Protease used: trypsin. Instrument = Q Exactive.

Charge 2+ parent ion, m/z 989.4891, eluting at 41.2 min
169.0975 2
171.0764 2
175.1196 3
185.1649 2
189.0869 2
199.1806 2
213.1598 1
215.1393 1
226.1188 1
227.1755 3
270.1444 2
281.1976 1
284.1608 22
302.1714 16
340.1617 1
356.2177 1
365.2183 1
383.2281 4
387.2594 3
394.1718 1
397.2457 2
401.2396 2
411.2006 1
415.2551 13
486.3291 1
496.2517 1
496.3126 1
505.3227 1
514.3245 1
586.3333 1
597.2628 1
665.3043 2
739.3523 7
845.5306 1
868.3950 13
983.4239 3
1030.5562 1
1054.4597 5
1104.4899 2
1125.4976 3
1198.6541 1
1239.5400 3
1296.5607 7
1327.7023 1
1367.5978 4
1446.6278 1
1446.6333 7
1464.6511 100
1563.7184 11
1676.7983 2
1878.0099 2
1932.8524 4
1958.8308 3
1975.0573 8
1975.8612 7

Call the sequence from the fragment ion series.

Precursor m/z 989.4891 at 2+ works out to 1976.964 Da neutral mass.

y fragments, read from the C-terminus, starting with one water and one proton (19.018):
y1 175.1196: +156.1018 = R
y(n) 496.2517: +321.1321 = a gap of unknown composition
y(n) 739.3523: +243.1006 = maybe D + Q, or E + N, or G + W; order not shown
y(n) 868.3950: +129.0427 = E
y(n) 983.4239: +115.0289 = D
y(n) 1054.4597: +71.0358 = A
y(n) 1125.4976: +71.0379 = A
y(n) 1239.5400: +114.0424 = N
y(n) 1296.5607: +57.0207 = G
y(n) 1367.5978: +71.0371 = A
y(n) 1464.6511: +97.0533 = P
y(n) 1563.7184: +99.0673 = V
y(n) 1676.7983: +113.0799 = L/I
MH+ minus the last y ion: 301.17 = a gap of unknown composition

We read the b series from the N-terminus, starting from a proton (1.007):
b2 189.0869: +188.0796 = maybe G + M, or S + T; order not shown
b3 302.1714: +113.0845 = L/I
b4 415.2551: +113.0837 = L/I
b5 514.3245: +99.0694 = V

That gives [gap 188.0796]LLVPAGNAADE[gap 243.1006][gap 321.1321]R; these steps do not settle the rest. Mass does not tell L from I, so L stands for either.

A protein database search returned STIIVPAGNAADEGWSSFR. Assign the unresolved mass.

188.0796 = ST (calculated 188.080)
243.1006 = GW (calculated 243.101)
321.1321 = SSF (calculated 321.132)
Calculated mass 1976.959 Da; observed 1976.964 Da.

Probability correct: 99%
Fragment assignments:
internal-PA 169.0975
b2-H2O+ 171.0764
y1+ 175.1196
internal-IV-CO 185.1649
b2+ 189.0869
internal-II-CO 199.1806
internal-IV 213.1598
internal-TI 215.1393
internal-PAG 226.1188
internal-II 227.1755
b3-H2O+ 284.1608
b3+ 302.1714
internal-PAGN 340.1617
a4+ 387.2594
b4-H2O+ 397.2457
internal-PAGNA 411.2006
b4+ 415.2551
a5+ 486.3291
y4+ 496.2517
b5-H2O+ 496.3126
b5+ 514.3245
y5-NH3+ 665.3043
y6+ 739.3523
y7+ 868.3950
y8+ 983.4239
y9+ 1054.4597
y10+ 1125.4976
y11+ 1239.5400
y12+ 1296.5607
y13+ 1367.5978
y14-H2O+ 1446.6333
y14+ 1464.6511
y15+ 1563.7184
y16+ 1676.7983